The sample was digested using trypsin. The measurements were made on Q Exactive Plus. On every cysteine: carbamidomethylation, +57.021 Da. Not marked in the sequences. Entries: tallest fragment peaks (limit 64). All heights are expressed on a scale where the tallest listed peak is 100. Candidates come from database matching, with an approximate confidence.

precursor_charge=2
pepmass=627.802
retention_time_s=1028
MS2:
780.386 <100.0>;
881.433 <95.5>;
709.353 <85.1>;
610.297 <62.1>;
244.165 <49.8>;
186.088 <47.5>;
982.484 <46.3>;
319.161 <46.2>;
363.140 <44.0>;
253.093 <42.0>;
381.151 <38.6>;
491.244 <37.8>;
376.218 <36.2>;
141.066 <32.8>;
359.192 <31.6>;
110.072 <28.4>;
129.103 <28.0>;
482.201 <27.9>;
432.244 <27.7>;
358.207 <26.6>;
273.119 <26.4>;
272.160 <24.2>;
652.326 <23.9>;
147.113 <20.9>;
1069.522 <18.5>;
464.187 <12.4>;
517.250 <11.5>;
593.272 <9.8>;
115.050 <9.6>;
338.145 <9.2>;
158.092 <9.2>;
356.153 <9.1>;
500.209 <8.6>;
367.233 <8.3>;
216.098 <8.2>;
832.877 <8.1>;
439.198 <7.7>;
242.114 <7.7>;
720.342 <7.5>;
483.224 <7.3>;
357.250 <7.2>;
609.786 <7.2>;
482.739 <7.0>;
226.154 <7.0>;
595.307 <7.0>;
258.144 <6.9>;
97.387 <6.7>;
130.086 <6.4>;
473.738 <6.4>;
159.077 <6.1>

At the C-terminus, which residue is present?
Lysine, written K.

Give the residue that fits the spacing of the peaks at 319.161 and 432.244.
The separation is 113.083, consistent with leucine or isoleucine (L/I) at residue mass 113.084.

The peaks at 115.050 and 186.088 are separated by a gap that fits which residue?
Observed difference: 71.038. Matching residue: alanine (A). Residue mass: 71.037.

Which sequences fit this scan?
- GGASTTAGGYLGDK (prob. 99%)

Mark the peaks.
115.050 -> b2, 129.103 -> y1-H2O, 130.086 -> y1-NH3, 141.066 -> internal AS-H2O, 147.113 -> y1, 158.092 -> a3, 159.077 -> internal AS, 186.088 -> b3, 216.098 -> internal GAS, 273.119 -> b4, 319.161 -> y3, 356.153 -> b5-H2O, 432.244 -> y4, 482.739 -> y10-H2O++, 483.224 -> y10-NH3++, 595.307 -> y5, 652.326 -> y6, 709.353 -> y7, 780.386 -> y8, 881.433 -> y9, 982.484 -> y10, 1069.522 -> y11

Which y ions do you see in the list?
y1, y3, y4, y5, y6, y7, y8, y9, y10 and y11.

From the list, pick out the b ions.
b2, b3 and b4.

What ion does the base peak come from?
m/z 780.386 is identified as y8, representing the last 8 residues (AGGYLGDK), charge 1+.

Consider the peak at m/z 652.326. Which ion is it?
m/z: 652.326 | Ion: y6 | Description: the last 6 residues (GYLGDK), charge 1+